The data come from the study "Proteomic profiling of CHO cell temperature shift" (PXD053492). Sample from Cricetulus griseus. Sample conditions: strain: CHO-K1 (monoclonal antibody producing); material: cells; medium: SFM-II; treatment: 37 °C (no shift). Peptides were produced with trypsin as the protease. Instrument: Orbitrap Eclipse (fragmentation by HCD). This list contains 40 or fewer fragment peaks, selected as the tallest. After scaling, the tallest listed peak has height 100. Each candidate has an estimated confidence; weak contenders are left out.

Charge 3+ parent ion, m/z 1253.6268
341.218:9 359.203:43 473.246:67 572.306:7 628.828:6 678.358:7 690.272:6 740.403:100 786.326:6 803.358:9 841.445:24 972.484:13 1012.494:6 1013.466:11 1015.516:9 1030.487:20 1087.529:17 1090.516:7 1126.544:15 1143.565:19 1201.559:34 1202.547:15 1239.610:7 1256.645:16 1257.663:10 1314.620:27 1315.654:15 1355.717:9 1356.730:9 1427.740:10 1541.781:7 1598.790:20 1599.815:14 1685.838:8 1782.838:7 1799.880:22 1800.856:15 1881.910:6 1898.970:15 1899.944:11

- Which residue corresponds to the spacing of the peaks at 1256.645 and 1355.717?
  With a residue mass of 99.068, valine (V) matches the gap of 99.072.

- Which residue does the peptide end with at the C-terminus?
  R = arginine.

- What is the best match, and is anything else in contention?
  - ILNPDNSFEILVDQYVVNSGNLLNDMTPAVNPSR (0.99)

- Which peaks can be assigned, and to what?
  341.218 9 b3
359.203 43 y3
473.246 67 y4
572.306 7 y5
628.828 6 unassigned
678.358 7 unassigned
690.272 6 PDNSFE internal
740.403 100 y7
786.326 6 unassigned
803.358 9 unassigned
841.445 24 y8
972.484 13 y9
1012.494 6 unassigned
1013.466 11 b9-NH3
1015.516 9 unassigned
1030.487 20 b9
1087.529 17 y10
1090.516 7 unassigned
1126.544 15 b10-NH3
1143.565 19 b10
1201.559 34 y11
1202.547 15 unassigned
1239.610 7 b11-NH3
1256.645 16 b11
1257.663 10 unassigned
1314.620 27 unassigned
1315.654 15 unassigned
1355.717 9 b12
1356.730 9 b12 iso1
1427.740 10 y13
1541.781 7 y14
1598.790 20 b14
1599.815 14 unassigned
1685.838 8 y16
1782.838 7 y17-NH3
1799.880 22 y17
1800.856 15 unassigned
1881.910 6 y18-NH3
1898.970 15 y18
1899.944 11 unassigned

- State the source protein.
  Calnexin (H671_7g18220, A0A061I3K8), residues 242 to 275 (other genes whose proteins hold it: 1).

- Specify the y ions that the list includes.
  y3, y4, y5, y7, y8, y9, y10, y11, y13, y14, y16, y17 and y18.

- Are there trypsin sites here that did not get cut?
  No, none.